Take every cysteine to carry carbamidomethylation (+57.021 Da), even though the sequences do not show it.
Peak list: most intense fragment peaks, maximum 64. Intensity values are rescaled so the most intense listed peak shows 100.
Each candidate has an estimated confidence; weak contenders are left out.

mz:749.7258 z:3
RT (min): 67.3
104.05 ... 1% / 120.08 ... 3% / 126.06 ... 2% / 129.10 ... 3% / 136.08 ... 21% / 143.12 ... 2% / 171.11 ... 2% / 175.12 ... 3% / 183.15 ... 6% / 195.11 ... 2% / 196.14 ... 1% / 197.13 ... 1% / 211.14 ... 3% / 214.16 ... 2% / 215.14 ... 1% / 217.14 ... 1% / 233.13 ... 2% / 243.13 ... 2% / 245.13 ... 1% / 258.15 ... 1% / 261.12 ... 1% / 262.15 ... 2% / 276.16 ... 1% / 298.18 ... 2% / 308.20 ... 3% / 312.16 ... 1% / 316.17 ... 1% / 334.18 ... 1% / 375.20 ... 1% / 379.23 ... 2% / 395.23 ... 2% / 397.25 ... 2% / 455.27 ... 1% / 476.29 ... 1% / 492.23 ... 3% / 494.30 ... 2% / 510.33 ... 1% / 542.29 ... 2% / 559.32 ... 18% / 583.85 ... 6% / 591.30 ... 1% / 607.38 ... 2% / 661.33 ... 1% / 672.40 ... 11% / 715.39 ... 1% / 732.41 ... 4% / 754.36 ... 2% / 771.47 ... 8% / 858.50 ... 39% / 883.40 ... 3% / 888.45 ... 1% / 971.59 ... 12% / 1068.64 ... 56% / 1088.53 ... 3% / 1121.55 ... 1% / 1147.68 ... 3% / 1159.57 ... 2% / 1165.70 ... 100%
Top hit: LEYTVIGVNVAAENLQAAESR [0.90]
Mods: none | Theoretical neutral mass: 2246.1543 Da | Mass error: +0.6 ppm | Matched intensity: 10% | Neutral mass: 2246.156 Da | Stretches of unproven order: L1-E2, Y3-V10, A12-E13, N14-L15, Q16-E19
Identified fragments: 175.12 is y1 +R | 262.15 is y2 +S | 661.33 is y6 | 888.45 is y8 +NL | 1088.53 is y10 +AE | 1159.57 is y11 +A | 243.13 is b2 +LE | 215.14 is a2 | 136.08 is imm Y
Likely interfering peptide: GIYPPISVLPSLSR, charge 2, m/z 749.94; its peaks: 171.11 is b2 | 334.18 is b3 | 559.32 is y5 | 672.40 is y6 | 771.47 is y7 | 858.50 is y8 | 971.59 is y9 | 1068.64 is y10 | 1165.70 is y11

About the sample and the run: Sample conditions: organism: Treponema phagedenis; material: cell pellet. Proteins were digested with trypsin. Instrument of acquisition: Q Exactive.